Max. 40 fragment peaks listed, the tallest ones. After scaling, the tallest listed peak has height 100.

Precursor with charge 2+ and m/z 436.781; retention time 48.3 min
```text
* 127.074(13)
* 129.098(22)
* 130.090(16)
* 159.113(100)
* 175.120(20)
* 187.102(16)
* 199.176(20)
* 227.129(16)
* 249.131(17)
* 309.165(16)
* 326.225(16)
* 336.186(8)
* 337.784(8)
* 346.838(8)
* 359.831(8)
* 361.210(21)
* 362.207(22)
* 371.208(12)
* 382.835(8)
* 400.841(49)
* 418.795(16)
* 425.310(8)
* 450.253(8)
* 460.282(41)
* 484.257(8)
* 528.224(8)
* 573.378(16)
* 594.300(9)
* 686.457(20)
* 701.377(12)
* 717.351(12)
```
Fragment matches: a2 = 159.113; y1 = 175.120; int. VLLV = 425.310; y4 = 460.282; y5 = 573.378; y6 = 686.457
Assignment: SVLLVVSR (confidence 98%)
PTMs: none; Share of listed intensity explained: 36%; Bond coverage: 4 of 7; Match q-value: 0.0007; Protein match: Large ribosomal subunit protein uL4 (rplD, Q8NT08); Order taken from the database: S1-V2, V5-S7

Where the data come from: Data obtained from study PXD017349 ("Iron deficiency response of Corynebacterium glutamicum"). Sample organism: Corynebacterium glutamicum ATCC 13032. The study examines how the soil bacterium Corynebacterium glutamicum adjusts its proteome to iron limitation during growth in glucose minimal medium. Wild-type cells were grown with regular (36 µM) or low (1 µM) iron in biological triplicates, with technical replicates, and harvested in late exponential phase. They were analysed by shotgun nanoLC-MS/MS and SWATH-MS quantification. Conditions of this sample: strain: ATCC 13032; genotype: wild type; material: cells; medium: glucose minimal medium; time: late exponential phase; treatment: regular iron; dose: 36 µM iron. Protein digestion was performed with trypsin. The mass spectrometer used for acquisition was TripleTOF 6600.